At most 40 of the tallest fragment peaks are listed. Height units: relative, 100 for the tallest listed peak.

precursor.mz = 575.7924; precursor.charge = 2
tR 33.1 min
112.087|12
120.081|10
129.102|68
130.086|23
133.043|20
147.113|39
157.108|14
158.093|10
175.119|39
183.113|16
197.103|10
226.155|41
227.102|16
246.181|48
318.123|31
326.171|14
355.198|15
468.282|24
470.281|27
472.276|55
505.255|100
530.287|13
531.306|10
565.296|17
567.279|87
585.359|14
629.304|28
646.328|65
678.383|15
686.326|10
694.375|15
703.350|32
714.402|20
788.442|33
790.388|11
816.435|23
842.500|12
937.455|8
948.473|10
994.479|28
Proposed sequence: RGFGLDGLC[+57.0215]R (99%)
Chemical formula: C48H79N17O14S | Calculated monoisotopic mass: 1149.5713 Da | Mass error: -0.9 ppm | Intensity explained: 54% | Backbone bonds with an ion: 8 of 9 | Observed mass: 1149.570 Da | Order not shown by the fragments: G4-L5
Annotated peaks:
y1 175.12
y4 505.26
y7 790.39
y8 937.46
y9 994.48
b5 531.31
b6 646.33
b7 703.35
b8 816.44
y1-H2O 157.11
y1-NH3 158.09
y2-NH3 318.12
b2-NH3 197.10
b6-NH3 629.30
b7-NH3 686.33
a8 788.44
p-NH3++ 567.28
Imm-R-NH3 112.09
Imm-F 120.08
Imm-C(cam) 133.04

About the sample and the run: Sample conditions: run type: standard. The peptide ions were fragmented by HCD. No biological sample was used; the peptides were synthesised.